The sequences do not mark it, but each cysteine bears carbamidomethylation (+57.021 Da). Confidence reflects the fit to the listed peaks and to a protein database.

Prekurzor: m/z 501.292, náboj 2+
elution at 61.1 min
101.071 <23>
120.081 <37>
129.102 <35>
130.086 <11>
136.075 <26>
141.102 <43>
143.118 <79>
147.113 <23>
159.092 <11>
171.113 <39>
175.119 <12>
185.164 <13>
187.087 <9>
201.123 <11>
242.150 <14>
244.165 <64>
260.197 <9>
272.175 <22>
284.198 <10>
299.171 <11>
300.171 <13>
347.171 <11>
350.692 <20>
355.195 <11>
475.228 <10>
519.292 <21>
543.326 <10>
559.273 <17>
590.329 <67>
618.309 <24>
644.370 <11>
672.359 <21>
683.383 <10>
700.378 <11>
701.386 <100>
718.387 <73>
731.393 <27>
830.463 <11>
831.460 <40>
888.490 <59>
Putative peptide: LGIQAFQPK
Estimated probability: 0.99
Close rivals: -
Mods: none; Molecular formula: C47H76N12O12; Monoisotopic mass: 1000.5706 Da; Explained intensity: 56%; Bond coverage: 7 of 8; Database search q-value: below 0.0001; Neutral mass: 1000.569 Da; Stretches of unproven order: F6-Q7
Labelled peaks: 101.07 is immonium Q, 120.08 is immonium F, 129.10 is y1-H2O, 130.09 is y1-NH3, 143.12 is a2, 147.11 is y1, 171.11 is b2, 242.15 is int IQ, 244.17 is y2, 284.20 is b3, 299.17 is int GIQ, 347.17 is int QAF, 355.20 is y3-NH3, 475.23 is int QAFQ, 519.29 is y4, 590.33 is y5, 718.39 is y6, 888.49 is y8

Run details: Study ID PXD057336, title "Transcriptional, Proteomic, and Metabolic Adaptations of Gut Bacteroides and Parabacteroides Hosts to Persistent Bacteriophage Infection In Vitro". The enzyme used for digestion was trypsin. Instrument used: Orbitrap Exploris 480. Fragmentation used: HCD.